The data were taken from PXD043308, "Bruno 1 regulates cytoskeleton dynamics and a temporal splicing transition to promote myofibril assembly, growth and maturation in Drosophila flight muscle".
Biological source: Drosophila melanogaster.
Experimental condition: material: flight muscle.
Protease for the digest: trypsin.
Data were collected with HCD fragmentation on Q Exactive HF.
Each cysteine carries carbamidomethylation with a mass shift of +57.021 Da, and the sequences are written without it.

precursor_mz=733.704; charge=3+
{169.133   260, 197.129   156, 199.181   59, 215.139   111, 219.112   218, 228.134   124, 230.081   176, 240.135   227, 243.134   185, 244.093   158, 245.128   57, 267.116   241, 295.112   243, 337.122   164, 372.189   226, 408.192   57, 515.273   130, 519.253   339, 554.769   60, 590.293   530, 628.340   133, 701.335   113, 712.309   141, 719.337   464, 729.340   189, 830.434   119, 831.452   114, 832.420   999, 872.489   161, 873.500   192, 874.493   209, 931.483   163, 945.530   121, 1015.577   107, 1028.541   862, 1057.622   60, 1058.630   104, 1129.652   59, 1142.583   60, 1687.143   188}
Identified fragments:
372.19 y(4)
519.25 y(5) +F
590.29 y(6) +A
719.34 y(7) +E
832.42 y(8) +L
931.48 y(9) +V
1028.54 y(10) +P
1142.58 y(11) +N
729.34 b(7)
240.14 b(3)-18
712.31 b(7)-17
169.13 internal PV-28
197.13 internal PV
215.14 internal LE-28
219.11 internal AF
228.13 internal QV
243.13 internal LE
244.09 internal DQ
Match: GSLEDQVVQTNPVLEAFGN[Ammonia-loss]AK
How sure: uncertain
Measured neutral mass: 2198.090 Da